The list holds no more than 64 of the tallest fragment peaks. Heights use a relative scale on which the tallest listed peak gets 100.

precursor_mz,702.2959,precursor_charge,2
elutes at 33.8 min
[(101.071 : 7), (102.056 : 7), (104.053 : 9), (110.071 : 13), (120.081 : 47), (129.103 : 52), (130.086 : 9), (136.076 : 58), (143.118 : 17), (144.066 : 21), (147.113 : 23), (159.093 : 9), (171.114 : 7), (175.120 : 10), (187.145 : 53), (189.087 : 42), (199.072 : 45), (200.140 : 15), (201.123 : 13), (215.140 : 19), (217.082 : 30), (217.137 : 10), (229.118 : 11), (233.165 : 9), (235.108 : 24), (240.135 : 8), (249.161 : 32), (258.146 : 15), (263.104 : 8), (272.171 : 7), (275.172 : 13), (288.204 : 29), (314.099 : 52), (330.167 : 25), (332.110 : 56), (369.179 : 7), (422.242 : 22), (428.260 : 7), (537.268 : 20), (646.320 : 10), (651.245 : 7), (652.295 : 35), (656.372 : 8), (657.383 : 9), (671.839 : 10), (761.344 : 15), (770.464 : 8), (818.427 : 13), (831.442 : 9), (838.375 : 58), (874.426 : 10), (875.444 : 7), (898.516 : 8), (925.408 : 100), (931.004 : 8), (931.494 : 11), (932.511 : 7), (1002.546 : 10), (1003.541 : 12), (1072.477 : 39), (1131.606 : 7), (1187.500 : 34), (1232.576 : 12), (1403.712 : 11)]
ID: DTDFSWDDFQK
Chance of being right: 99%
Modifications: none
Chemical formula: C63H82N14O23
Theoretical neutral mass: 1402.5677 Da
Precursor error: +6.8 ppm
Explained intensity: 56%
Backbone bonds with an ion: 9 of 10
Interpreted peaks:
mz,ion
925.408,y7
838.375,y6
332.110,b3
129.103,y1-H2O
314.099,b3-H2O
120.081,Imm-F
199.072,b2-H2O
189.087,a2
1072.477,y8
652.295,y5
1187.500,y9
217.082,b2
235.108,FS internal
147.113,y1
422.242,y3
537.268,y4
258.146,y2-NH3
275.172,y2
130.086,y1-NH3
159.093,Imm-W
263.104,DF internal
101.071,Imm-Q

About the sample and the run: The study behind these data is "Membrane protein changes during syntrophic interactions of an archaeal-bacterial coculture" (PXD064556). Organisms in this study: Nitratidesulfovibrio vulgaris str. Hildenborough and Methanococcus maripaludis S2. Sample details: treatment: monoculture; material: whole cells; medium: CCMA medium, anaerobic, 37 °C; time: stationary phase. Proteins were proteolysed with trypsin. Setup: Orbitrap Exploris 480, HCD.